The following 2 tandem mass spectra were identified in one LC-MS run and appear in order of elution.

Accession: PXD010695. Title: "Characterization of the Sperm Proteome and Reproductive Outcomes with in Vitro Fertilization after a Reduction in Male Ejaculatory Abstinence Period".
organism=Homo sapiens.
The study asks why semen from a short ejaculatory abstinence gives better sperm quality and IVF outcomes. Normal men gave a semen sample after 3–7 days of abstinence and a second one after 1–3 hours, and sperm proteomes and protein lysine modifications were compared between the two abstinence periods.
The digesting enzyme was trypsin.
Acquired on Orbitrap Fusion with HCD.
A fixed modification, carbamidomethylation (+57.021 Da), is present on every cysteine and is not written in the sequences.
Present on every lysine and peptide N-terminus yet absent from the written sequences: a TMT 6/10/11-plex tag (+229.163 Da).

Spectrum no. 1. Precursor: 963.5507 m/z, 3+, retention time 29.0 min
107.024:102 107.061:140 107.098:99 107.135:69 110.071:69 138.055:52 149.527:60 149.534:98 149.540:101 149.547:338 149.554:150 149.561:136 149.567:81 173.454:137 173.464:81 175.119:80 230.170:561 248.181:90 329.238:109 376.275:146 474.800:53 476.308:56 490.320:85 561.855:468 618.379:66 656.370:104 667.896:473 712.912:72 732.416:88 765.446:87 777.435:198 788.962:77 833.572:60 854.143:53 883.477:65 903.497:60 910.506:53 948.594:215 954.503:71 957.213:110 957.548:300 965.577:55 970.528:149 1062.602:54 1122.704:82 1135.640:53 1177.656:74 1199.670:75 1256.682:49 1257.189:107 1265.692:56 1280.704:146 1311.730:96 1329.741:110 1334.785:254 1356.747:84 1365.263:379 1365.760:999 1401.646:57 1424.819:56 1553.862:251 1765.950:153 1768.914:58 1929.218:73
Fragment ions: 376.28 (y1) | 490.32 (y2) | 618.38 (y3) | 765.45 (y4) | 1122.70 (y5) | 561.86 (y5²⁺) | 1334.79 (y7) | 667.90 (y7²⁺) | 732.42 (y8²⁺) | 788.96 (y9²⁺) | 970.53 (y12²⁺) | 329.24 (b1) | 476.31 (b2) | 833.57 (b3) | 948.59 (b4) | 474.80 (b4²⁺) | 1311.73 (b7) | 656.37 (b7²⁺) | 1424.82 (b8) | 712.91 (b8²⁺) | 1553.86 (b9) | 777.44 (b9²⁺) | 1765.95 (b11) | 883.48 (b11²⁺) | 1135.64 (b13²⁺) | 1199.67 (b14²⁺) | 1256.68 (b15²⁺) | 957.21 (prec-H2O³⁺) | 957.55 (prec-NH3³⁺) | 230.17 (intact tag) | 1257.19 (b15²⁺ isotope)
Top candidate: VFKDFSELEPDKFQNK with an M+1 precursor
Confidence: firm

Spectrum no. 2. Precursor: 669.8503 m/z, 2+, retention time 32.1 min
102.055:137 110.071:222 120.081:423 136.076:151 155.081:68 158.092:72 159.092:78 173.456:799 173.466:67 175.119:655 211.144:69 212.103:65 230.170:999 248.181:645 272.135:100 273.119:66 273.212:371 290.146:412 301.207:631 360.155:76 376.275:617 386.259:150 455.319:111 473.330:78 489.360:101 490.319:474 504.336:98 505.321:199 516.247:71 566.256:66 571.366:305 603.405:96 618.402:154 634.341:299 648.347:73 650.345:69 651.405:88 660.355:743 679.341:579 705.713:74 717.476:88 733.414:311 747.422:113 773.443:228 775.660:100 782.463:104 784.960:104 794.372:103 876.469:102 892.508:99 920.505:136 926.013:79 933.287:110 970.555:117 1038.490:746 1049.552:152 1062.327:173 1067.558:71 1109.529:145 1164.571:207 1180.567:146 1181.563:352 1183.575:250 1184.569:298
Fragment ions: 175.12 (y1) | 290.15 (y2) | 566.26 (y4) | 679.34 (y5) | 794.37 (y6) | 1038.49 (y8) | 301.21 (b1) | 660.36 (b4) | 773.44 (b5) | 920.51 (b6) | 1049.55 (b7) | 1164.57 (b8) | 158.09 (y1-NH3) | 272.14 (y2-H2O) | 273.12 (y2-NH3) | 273.21 (a1) | 892.51 (a6) | 360.16 (int(PFD)) | 102.06 (E immonium) | 120.08 (F immonium) | 230.17 (intact tag)
Top candidate: APFDLFEN(deam)R
Confidence: firm